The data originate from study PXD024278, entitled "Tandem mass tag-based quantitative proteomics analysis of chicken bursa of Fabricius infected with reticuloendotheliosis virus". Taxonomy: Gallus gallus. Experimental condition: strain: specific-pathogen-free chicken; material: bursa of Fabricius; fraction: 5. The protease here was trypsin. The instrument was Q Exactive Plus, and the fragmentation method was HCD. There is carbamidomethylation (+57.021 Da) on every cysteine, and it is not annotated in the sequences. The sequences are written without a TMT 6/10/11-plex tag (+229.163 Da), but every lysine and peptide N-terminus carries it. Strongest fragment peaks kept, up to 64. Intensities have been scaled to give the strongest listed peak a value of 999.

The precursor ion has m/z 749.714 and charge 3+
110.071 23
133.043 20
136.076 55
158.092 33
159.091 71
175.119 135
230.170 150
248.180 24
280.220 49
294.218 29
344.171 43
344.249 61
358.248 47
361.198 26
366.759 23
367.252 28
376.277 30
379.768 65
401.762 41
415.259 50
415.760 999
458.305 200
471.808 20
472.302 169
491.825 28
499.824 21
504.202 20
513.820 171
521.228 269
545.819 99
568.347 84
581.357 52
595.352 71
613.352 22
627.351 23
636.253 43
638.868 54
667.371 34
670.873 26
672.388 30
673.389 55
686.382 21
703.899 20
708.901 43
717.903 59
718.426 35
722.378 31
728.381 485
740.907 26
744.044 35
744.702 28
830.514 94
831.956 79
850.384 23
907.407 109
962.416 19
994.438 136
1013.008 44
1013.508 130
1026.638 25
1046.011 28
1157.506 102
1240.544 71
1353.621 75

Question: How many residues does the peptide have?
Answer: It contains 15 residues.

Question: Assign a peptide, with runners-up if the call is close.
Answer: KGADIM[+15.9949]YSGTIDCWR
Confidence: firm

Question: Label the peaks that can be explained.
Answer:
| m/z | ion |
|---|---|
| 415.760 | b4²⁺ |
| 728.381 | precursor-CH4SO³⁺ |
| 521.228 | y3 |
| 472.302 | b5²⁺ |
| 230.170 | whole tag |
| 994.438 | y8 |
| 175.119 | y1 |
| 907.407 | y7 |
| 1157.506 | y9 |
| 545.819 | b6²⁺ |
| 830.514 | b4 |
| 1353.621 | y11-CH4SO |
| 159.091 | Imm-W |
| 1240.544 | y10-CH4SO |
| 136.076 | Imm-Y |
| 358.248 | b3²⁺ |
| 344.171 | y2-NH3 |
| 636.253 | y4 |
| 744.044 | precursor-NH3³⁺ |
| 158.092 | y1-NH3 |
| 294.218 | b1²⁺ |
| 361.198 | y2 |
| 670.873 | b8²⁺ |
| 1026.638 | b6-CH4SO |
| 850.384 | y6 |
| 627.351 | b7²⁺ |
| 133.043 | Imm-C(cam) |
| 504.202 | y3-NH3 |

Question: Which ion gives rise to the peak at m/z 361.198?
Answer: m/z 361.198 is labelled y2, which refers to the last 2 residues (WR), charge 1+.

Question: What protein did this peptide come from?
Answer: ADP/ATP translocase (SLC25A6, A0A8V0XDB3), residues 247 to 261; the same sequence is also encoded elsewhere (other genes: 1).

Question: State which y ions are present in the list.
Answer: y1, y2, y3, y4, y6, y7, y8 and y9.